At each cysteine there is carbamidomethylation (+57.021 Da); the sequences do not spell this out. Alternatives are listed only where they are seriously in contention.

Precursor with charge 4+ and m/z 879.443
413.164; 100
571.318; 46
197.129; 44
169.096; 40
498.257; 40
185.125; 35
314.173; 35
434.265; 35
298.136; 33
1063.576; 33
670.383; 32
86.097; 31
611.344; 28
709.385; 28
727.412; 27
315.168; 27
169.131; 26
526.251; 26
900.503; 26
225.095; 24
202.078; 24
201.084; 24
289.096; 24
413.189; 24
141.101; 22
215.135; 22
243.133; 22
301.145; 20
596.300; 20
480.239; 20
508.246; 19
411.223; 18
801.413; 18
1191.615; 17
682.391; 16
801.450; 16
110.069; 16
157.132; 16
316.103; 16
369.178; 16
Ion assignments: 434.27 is y4, 571.32 is y5, 670.38 is y6, 801.41 is y7, 900.50 is y8, 1063.58 is y9, 1191.62 is y11, 314.17 is b3, 727.41 is b7, 596.30 is b6-H2O, 709.39 is b7-H2O, 157.13 is a2, 289.10 is int(CGA), 315.17 is int(SNL), 526.25 is int(PAEDL), 86.10 is immonium L/I, 110.07 is immonium H
ID: LAEVSNLPVVPAEDLIEATSDCGAYVMVHSSLK
Est. probability: 90%
Modified residues: only the fixed ones | Elemental formula: C153H248N38O52S2 | Monoisotopic mass: 3513.7371 Da | Explained intensity: 41% | Bonds covered: 9 of 32 | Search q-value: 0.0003

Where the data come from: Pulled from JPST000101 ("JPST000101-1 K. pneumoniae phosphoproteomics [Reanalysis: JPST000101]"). Sample organism: Klebsiella pneumoniae. Sample details: extract: phosphopeptide enrichment. Proteins were proteolysed with trypsin. For these measurements the instrument was TripleTOF 5600.